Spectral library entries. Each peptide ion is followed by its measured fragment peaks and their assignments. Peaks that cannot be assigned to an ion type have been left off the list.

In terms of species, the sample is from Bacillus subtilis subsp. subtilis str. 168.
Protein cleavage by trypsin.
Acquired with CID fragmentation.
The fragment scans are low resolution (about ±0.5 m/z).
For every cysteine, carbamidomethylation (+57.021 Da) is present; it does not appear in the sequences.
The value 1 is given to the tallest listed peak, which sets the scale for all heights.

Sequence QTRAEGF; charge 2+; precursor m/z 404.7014
120.13	0.020 F immonium
166.13	0.037 y1
213.22	0.023 b2-17
223.13	0.047 y2
369.34	0.022 b3-17
386.52	0.083 b3
395.64	1.000 prec-18^2+
569.35	0.076 b5-17
579.46	0.028 y5
586.37	0.021 b5
626.36	0.098 b6-17
Certainty: good, 95%

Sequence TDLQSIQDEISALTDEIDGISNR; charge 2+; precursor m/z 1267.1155
546.31	0.159 y5
658.46	0.132 b6
661.46	0.146 y6
774.55	0.158 y7
903.62	0.186 y8
1018.71	0.267 y9
1101.67	0.106 y10-18
1102.80	0.138 y20^2+ or y10-17
1119.68	0.614 y10
1125.59	0.114 b10-18
1143.58	0.254 b10
1230.79	0.127 b11
1232.86	0.510 y11
1301.65	0.167 b12
1303.84	0.439 y12
1390.84	1.000 y13
1414.94	0.116 b13
1503.94	0.218 y14
1747.95	0.135 y16
1876.14	0.192 y17
1988.26	0.123 b18
Certainty: firm, 99%